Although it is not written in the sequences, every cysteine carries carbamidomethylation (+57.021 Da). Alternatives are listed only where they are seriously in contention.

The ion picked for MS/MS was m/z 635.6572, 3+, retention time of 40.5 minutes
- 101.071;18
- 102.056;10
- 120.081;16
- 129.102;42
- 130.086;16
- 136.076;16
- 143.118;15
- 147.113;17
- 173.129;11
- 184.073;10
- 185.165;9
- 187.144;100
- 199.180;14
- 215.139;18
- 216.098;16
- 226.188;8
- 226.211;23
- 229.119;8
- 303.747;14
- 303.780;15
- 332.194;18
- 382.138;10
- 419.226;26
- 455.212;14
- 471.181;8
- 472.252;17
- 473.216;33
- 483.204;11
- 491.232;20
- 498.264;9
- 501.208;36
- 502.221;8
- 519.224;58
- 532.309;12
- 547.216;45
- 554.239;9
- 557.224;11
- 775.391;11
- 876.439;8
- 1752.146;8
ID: TIEGSGSALVNTNELSGGAK
Probability: 0.90
Calculated monoisotopic mass: 1903.9487 Da
Matched intensity: 38%
Bonds covered: 7 of 19
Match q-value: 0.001
Species: Drosophila melanogaster
Stretches of unproven order: T1-I2, E3-N11, N13-E14, G17-A19
Labelled peaks: imm E at 102.056; y1-18 at 129.102; y1-17 at 130.086; y1 at 147.113; a2 at 187.144; b2 at 215.139; internal GSA at 216.098; y4 at 332.194; y5 at 419.226; y6 at 532.309; y8 at 775.391; y9 at 876.439

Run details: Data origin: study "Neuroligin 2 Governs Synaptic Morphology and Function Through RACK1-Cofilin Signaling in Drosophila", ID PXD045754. Sample organism: Drosophila melanogaster. The sample: extract: affinity pull-down. The digest was prepared with trypsin. Acquired on Q Exactive with HCD.